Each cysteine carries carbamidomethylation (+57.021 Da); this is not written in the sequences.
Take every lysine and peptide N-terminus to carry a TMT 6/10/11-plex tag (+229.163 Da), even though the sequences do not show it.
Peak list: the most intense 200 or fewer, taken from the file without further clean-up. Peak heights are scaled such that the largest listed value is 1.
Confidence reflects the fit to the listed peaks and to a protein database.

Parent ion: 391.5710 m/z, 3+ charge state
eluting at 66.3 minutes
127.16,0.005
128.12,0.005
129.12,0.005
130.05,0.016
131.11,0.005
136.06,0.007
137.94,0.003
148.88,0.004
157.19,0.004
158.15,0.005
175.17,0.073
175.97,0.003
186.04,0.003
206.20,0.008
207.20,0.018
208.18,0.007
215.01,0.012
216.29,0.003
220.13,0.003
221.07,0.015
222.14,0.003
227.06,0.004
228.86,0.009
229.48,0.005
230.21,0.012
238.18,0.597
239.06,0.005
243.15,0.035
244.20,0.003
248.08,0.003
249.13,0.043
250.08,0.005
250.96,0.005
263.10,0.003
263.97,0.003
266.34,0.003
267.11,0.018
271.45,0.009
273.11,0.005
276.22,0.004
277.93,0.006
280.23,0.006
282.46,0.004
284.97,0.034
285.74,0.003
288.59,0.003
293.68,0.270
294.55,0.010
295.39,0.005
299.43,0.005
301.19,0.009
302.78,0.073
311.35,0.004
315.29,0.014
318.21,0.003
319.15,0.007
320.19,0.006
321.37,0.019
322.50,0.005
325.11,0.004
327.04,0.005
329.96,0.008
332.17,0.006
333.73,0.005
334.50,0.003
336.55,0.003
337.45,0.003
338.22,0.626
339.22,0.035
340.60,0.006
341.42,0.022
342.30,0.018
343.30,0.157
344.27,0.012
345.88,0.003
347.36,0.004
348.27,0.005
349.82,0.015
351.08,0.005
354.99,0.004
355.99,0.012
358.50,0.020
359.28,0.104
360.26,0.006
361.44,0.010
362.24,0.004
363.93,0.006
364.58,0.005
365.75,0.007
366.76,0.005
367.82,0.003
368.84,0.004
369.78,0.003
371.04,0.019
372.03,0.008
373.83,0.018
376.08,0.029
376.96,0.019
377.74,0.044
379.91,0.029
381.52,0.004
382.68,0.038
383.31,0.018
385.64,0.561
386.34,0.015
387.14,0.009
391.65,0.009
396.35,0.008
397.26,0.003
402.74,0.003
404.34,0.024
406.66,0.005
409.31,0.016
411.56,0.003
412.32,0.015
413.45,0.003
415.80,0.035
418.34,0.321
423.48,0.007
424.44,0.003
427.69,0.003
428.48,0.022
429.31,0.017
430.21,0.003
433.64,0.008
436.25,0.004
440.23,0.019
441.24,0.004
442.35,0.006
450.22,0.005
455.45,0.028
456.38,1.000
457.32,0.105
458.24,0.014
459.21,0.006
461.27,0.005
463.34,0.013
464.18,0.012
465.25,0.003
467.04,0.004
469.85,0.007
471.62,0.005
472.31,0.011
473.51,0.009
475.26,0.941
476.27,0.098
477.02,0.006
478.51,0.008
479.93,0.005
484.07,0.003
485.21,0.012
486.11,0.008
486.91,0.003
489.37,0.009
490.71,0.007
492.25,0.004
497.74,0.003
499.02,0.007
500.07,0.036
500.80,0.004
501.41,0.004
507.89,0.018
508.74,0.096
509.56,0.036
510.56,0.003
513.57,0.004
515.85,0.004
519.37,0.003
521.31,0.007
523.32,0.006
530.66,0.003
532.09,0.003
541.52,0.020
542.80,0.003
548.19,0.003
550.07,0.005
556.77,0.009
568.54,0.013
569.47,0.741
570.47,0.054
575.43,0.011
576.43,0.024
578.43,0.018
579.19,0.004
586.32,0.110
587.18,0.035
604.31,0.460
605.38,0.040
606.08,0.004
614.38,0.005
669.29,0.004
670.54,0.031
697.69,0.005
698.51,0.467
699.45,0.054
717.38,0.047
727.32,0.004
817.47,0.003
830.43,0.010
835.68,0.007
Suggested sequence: LLLEHYR
Match confidence: confident
Formula: C52[13C]4H90N13[15N]O13
Calculated monoisotopic mass: 1171.6916 Da
Error: -0.4 ppm
Share of listed intensity explained: 81%
Bonds covered: 6 of 6
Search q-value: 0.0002
Observed mass: 1171.691 Da
Residues the ladder does not order: none
Identified fragments: 175.17 (y1), 238.18 (y3++), 293.68 (y4-H2O++), 302.78 (y4++), 338.22 (y2), 343.30 (b1), 359.28 (y5++), 385.64 (p-H2O+++), 415.80 (y6++), 418.34 (b5++), 428.48 (a2), 456.38 (b2), 457.32 (b2 iso1), 475.26 (y3), 476.27 (y3 iso1), 500.07 (b6++), 541.52 (a3), 569.47 (b3), 570.47 (b3 iso1), 586.32 (y4-H2O), 587.18 (y4-H2O iso1), 604.31 (y4), 605.38 (y4 iso1), 698.51 (b4), 699.45 (b4 iso1), 717.38 (y5)

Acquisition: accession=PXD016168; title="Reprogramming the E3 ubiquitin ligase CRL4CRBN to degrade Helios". Biological source: Homo sapiens. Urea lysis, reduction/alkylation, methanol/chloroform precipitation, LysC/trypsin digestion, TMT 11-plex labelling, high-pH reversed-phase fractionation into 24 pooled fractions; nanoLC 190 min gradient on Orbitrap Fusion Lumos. Protein cleavage by trypsin. Fragmentation was carried out by CID, with Orbitrap Fusion Lumos as the instrument. Expect fragment mass errors of up to 0.5 m/z.